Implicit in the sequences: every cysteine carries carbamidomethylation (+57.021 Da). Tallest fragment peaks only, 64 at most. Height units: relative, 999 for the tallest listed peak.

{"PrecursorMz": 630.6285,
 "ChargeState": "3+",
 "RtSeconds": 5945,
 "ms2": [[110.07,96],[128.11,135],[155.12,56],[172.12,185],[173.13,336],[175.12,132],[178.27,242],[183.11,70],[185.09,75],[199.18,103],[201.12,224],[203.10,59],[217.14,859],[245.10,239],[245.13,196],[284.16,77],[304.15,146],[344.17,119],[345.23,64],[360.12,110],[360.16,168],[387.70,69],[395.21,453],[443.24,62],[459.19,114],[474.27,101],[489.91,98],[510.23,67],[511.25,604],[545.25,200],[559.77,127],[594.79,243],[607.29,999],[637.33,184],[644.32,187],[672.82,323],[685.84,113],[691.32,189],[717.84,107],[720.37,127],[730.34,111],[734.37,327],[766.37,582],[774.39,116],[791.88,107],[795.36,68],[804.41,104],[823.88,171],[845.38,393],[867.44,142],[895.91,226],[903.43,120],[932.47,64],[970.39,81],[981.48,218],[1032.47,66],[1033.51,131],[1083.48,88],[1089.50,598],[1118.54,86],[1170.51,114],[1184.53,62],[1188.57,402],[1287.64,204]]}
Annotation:
- y1 +R, 175.12
- y3 +YG, 395.21
- y4 +D, 510.23
- y5 +P, 607.29
- y5(2+), 304.15
- y6 +I, 720.37
- y7 +F, 867.44
- y8 +N, 981.48
- y9 +H, 1118.54
- y9(2+), 559.77
- y11(2+) +PE, 672.82
- y12(2+) +D, 730.34
- y14(2+) +TE, 845.38
- y15(2+) +T, 895.91
- b2 +VT, 201.12
- b10, 1170.51
- b2-H2O, 183.11
- b3-H2O, 284.16
- a2, 173.13
- Imm-H, 110.07
Peptide call: VTTEDPEHNFIPDYGR
Match confidence: 0.99
Modifications: none; Formula: C83H120N22O29; Calculated monoisotopic mass: 1888.8592 Da; Bonds covered: 12 of 15; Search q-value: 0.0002
Likely interfering peptide: MLDPM(ox)VVGEEHYEVAR [z=3] - b2 245.13, y3 345.23, b3 360.16, y4 474.27, y5 637.33, y6 774.39, y7 903.43, y9 1089.50, y10 1188.57, y11 1287.64

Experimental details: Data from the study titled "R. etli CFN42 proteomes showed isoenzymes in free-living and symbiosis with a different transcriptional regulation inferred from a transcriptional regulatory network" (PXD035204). The material is from Rhizobium etli CFN 42. Recorded for this sample: strain: CFN42; material: bacteroids from root nodules; setting: symbiosis with Phaseolus vulgaris; time: 18 days post-inoculation. Digestion enzyme: trypsin. Instrument: LTQ, HCD.